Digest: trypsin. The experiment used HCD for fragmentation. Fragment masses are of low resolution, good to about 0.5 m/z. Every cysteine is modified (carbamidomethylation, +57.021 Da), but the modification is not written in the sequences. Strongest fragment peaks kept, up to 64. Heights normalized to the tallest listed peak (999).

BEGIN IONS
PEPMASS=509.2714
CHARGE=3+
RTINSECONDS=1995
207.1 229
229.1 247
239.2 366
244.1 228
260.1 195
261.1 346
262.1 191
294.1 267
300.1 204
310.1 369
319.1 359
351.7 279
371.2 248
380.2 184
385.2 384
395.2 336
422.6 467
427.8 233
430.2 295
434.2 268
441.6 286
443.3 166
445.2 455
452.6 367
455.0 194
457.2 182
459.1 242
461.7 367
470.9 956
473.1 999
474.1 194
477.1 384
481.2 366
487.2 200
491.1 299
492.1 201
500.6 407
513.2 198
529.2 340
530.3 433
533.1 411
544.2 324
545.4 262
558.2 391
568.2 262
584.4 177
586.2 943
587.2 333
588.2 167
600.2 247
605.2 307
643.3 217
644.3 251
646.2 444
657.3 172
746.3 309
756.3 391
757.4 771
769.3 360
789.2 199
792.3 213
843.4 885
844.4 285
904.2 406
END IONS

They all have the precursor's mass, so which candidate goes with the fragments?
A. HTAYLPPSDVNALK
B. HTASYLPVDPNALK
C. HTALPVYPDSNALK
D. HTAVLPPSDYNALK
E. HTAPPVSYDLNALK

Best fit: A

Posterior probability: 0.99
Fragment matches: y2 (260.1), y4 (445.2), y5 (544.2), y7 (746.3), y8 (843.4), y8^2 (422.6), y9^2 (470.9), y12^2 (644.3), b3 (310.1), b4 (473.1), b5 (586.2), b8^2 (434.2), b5-H2O (568.2), b4 isotope (474.1), b5 isotope (587.2), y8 isotope (844.4)